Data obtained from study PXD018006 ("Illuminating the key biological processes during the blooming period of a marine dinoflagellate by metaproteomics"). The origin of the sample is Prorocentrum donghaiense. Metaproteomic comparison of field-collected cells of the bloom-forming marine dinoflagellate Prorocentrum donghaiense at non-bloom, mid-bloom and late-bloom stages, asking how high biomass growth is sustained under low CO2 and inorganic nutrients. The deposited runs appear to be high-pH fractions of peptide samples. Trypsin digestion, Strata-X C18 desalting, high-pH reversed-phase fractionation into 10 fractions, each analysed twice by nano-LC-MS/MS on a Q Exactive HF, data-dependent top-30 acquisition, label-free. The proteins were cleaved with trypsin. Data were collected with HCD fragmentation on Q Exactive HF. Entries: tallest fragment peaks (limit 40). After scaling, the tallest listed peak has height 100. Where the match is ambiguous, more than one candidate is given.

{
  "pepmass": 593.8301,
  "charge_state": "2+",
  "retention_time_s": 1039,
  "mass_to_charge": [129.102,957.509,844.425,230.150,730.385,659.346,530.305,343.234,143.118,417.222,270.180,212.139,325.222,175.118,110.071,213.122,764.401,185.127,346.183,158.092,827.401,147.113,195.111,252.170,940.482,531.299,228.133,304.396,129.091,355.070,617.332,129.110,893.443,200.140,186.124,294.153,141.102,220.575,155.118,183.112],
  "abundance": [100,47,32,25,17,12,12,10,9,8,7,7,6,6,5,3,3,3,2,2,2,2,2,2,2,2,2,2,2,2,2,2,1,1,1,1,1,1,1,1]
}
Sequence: TKLNAELANGR
Assignment confidence: about even, 60%
Alternative assignments: TKLNAEIANGR - about even, 40%
Neutral mass: 1185.646 Da
Peaks accounted for (top candidate): {"y9": 957.509, "y8": 844.425, "b2": 230.150, "y7": 730.385, "y6": 659.346, "y5": 530.305, "b3": 343.234, "y4": 417.222, "b2-H2O": 212.139, "b3-H2O": 325.222, "y1": 175.118, "b2-NH3": 213.122, "int LA": 185.127, "y3": 346.183, "y1-NH3": 158.092, "y8-NH3": 827.401, "y9-NH3": 940.482, "int LN": 228.133, "int LN-CO": 200.140}